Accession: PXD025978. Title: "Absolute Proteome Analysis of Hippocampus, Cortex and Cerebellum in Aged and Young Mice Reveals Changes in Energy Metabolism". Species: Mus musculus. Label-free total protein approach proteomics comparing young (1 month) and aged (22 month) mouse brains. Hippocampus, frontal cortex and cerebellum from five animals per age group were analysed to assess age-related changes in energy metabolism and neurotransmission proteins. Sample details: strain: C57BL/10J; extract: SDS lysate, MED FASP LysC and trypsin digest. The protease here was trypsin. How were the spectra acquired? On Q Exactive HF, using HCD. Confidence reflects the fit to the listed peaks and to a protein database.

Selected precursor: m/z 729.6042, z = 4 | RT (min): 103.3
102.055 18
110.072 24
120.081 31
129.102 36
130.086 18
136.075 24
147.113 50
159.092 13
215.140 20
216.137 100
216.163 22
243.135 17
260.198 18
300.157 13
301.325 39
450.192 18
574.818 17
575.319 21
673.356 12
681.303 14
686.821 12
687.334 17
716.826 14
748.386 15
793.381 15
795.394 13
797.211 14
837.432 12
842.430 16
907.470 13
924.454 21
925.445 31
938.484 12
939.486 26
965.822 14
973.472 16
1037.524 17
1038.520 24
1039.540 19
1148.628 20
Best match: KGDESAACHLWYAVLCGQLAEHEGISK
How sure: 60%
Close rivals: something unlisted, 40%
Precursor neutral mass: 2914.388 Da
Assigned peaks:
imm. E: 102.055
imm. H: 110.072
y1-H2O: 129.102
y1-NH3: 130.086
imm. Y: 136.075
y1: 147.113
imm. W: 159.092
y2-H2O: 216.137
internal-EGI: 300.157
b9++: 450.192
b12++: 681.303
b13++: 716.826